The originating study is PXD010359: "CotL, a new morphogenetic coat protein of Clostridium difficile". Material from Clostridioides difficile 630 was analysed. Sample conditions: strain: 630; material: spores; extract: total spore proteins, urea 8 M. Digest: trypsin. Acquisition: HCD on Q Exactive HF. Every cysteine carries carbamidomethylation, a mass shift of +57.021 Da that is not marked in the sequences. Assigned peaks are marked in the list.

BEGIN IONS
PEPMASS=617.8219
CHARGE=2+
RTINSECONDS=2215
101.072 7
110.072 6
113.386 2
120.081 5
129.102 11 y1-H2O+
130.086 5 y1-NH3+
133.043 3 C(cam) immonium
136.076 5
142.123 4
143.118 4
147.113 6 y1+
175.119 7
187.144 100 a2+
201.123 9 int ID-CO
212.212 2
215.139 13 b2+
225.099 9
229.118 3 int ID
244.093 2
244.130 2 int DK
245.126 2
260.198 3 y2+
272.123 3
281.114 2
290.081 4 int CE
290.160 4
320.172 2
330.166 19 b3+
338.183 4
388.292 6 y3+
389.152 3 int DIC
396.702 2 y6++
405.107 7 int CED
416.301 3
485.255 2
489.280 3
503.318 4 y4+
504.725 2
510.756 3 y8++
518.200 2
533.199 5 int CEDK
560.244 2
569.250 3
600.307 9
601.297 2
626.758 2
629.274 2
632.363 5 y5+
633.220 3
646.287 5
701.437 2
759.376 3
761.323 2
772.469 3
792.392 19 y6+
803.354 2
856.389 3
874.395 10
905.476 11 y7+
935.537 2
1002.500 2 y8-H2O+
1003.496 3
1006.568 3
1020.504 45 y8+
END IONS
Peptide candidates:
1. TIDICEDKIK, 99%
PTMs: only the fixed ones | Formula: C52H91N13O19S | Error: +1.4 ppm | Bonds covered: 8 of 9 | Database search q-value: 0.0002 | Protein: Sirohydrochlorin cobaltochelatase (cbiK, Q180S2) | Taxon: Clostridioides difficile | Measured neutral mass: 1233.629 Da | Residues the ladder does not order: T1-I2